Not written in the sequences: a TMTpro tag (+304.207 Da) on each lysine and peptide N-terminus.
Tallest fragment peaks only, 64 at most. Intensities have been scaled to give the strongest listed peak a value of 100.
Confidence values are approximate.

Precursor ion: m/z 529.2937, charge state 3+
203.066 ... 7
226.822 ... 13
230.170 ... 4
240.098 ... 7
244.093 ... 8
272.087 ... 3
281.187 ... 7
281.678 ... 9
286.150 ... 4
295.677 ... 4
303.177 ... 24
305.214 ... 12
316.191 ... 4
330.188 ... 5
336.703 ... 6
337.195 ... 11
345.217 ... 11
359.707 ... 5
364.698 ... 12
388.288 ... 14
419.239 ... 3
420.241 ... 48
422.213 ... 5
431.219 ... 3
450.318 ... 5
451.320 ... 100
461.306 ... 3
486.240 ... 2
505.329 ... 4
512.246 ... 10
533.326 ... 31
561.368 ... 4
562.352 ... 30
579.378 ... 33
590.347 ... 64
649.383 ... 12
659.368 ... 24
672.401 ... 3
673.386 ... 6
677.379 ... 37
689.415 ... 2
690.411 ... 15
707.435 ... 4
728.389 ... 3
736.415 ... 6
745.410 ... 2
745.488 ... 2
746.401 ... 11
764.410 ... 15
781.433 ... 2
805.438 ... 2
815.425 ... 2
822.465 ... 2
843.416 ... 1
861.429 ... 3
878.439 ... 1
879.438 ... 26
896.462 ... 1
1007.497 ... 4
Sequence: DLGSSDQQK
Confidence: confident
Formula: C54[13C]14H114N14[15N]4O24
Error: -0.7 ppm
Matched intensity: 73%
Bond coverage: 8 of 8
Organism: Bdellovibrio bacteriovorus
Identified fragments:
203.066 ... 7 "int. SD"
226.822 ... 13 "unknown"
230.170 ... 4 "unknown"
240.098 ... 7 "unknown"
244.093 ... 8 "int. DQ"
272.087 ... 3 "unknown"
281.187 ... 7 "unknown"
281.678 ... 9 "y2-NH3^2"
286.150 ... 4 "unknown"
295.677 ... 4 "unknown"
303.177 ... 24 "unknown"
305.214 ... 12 "intact tag"
316.191 ... 4 "unknown"
330.188 ... 5 "unknown"
336.703 ... 6 "unknown"
337.195 ... 11 "unknown"
345.217 ... 11 "unknown"
359.707 ... 5 "unknown"
364.698 ... 12 "unknown"
388.288 ... 14 "unknown"
419.239 ... 3 "unknown"
420.241 ... 48 "b1"
422.213 ... 5 "unknown"
431.219 ... 3 "unknown"
450.318 ... 5 "unknown"
451.320 ... 100 "y1"
461.306 ... 3 "unknown"
486.240 ... 2 "unknown"
505.329 ... 4 "a2"
512.246 ... 10 "unknown"
533.326 ... 31 "b2"
561.368 ... 4 "y2-H2O"
562.352 ... 30 "a3"
579.378 ... 33 "y2"
590.347 ... 64 "b3"
649.383 ... 12 "a4"
659.368 ... 24 "b4-H2O"
672.401 ... 3 "unknown"
673.386 ... 6 "unknown"
677.379 ... 37 "b4"
689.415 ... 2 "unknown"
690.411 ... 15 "y3-NH3"
707.435 ... 4 "y3"
728.389 ... 3 "unknown"
736.415 ... 6 "a5"
745.410 ... 2 "unknown"
745.488 ... 2 "unknown"
746.401 ... 11 "b5-H2O"
764.410 ... 15 "b5"
781.433 ... 2 "unknown"
805.438 ... 2 "y4-NH3"
815.425 ... 2 "unknown"
822.465 ... 2 "y4"
843.416 ... 1 "unknown"
861.429 ... 3 "b6-H2O"
878.439 ... 1 "unknown"
879.438 ... 26 "b6"
896.462 ... 1 "unknown"
1007.497 ... 4 "b7"

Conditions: Sample: Bdellovibrio bacteriovorus HD100. Sample conditions: strain: HD100 and K-12 MG1655; material: cell pellet; genotype: wild type; medium: Ca/HEPES buffer. Protein digestion was performed with trypsin. Note that the instrument was Orbitrap Fusion Lumos.